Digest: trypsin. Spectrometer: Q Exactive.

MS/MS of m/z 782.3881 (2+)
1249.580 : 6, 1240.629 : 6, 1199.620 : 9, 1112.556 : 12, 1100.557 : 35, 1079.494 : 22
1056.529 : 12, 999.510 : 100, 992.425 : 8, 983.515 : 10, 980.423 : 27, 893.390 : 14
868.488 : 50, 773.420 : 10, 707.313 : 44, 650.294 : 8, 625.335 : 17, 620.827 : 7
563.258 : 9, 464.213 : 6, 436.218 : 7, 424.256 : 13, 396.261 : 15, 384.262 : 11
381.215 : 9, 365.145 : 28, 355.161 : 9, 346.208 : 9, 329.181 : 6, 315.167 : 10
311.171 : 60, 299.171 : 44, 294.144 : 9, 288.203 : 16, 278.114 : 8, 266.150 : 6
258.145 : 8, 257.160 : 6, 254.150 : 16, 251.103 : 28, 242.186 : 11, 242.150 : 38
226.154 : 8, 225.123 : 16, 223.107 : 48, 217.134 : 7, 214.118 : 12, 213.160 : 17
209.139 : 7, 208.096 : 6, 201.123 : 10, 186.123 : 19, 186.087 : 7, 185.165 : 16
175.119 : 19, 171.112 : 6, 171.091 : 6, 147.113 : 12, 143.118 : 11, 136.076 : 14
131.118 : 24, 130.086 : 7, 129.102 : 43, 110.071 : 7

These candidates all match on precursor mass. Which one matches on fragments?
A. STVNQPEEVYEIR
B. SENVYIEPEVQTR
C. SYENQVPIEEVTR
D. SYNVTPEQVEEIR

The answer is SYNVTPEQVEEIR, option D. Matched b and y ion counts: 2 for A, 1 for B, 2 for C and 9 for D.

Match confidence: very strong, 99%
Peak assignments: 136.076 [imm Y], 175.119 [y1], 223.107 [a2], 251.103 [b2], 288.203 [y2], 315.167 [internal NVT], 355.161 [internal PEQ], 365.145 [b3], 436.218 [a4], 464.213 [b4], 773.420 [y6], 999.510 [y8], 1100.557 [y9], 1199.620 [y10]